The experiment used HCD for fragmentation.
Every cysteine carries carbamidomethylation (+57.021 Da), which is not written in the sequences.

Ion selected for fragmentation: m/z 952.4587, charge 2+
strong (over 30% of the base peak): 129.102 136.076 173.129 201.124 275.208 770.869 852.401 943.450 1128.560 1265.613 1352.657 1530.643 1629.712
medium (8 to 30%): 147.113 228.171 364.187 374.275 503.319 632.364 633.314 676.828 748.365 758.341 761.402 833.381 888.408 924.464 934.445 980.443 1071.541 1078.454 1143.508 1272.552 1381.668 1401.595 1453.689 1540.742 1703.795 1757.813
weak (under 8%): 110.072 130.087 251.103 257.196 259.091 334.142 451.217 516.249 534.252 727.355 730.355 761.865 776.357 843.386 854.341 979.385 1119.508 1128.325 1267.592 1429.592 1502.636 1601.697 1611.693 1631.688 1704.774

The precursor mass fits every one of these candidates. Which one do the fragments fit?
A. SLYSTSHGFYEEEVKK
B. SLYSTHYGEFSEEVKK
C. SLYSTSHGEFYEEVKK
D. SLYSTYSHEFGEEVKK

It's A: SLYSTSHGFYEEEVKK.

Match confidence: high
Peak assignments: 110.072 (immonium H), 129.102 (y1-18), 130.087 (y1-17), 136.076 (immonium Y), 147.113 (y1), 173.129 (a2), 201.124 (b2), 228.171 (int VK), 251.103 (int YS), 257.196 (y2-18), 259.091 (int EE), 275.208 (y2), 364.187 (b3), 374.275 (y3), 451.217 (b4), 503.319 (y4), 534.252 (b5-18), 632.364 (y5), 633.314 (y10^2+), 676.828 (y11^2+), 727.355 (y12^2+), 748.365 (a7), 758.341 (b7-18), 761.402 (y6), 761.865 (y13-18^2+), 770.869 (y13^2+), 776.357 (b7), 833.381 (b8), 843.386 (y14-18^2+), 852.401 (y14^2+), 924.464 (y7), 943.450 (precursor-18^2+), 980.443 (b9), 1071.541 (y8), 1128.560 (y9), 1143.508 (b10), 1265.613 (y10), 1272.552 (b11), 1352.657 (y11), 1401.595 (b12), 1453.689 (y12), 1502.636 (a13), 1530.643 (b13), 1540.742 (y13), 1611.693 (b14-18), 1629.712 (b14), 1703.795 (y14), 1757.813 (b15)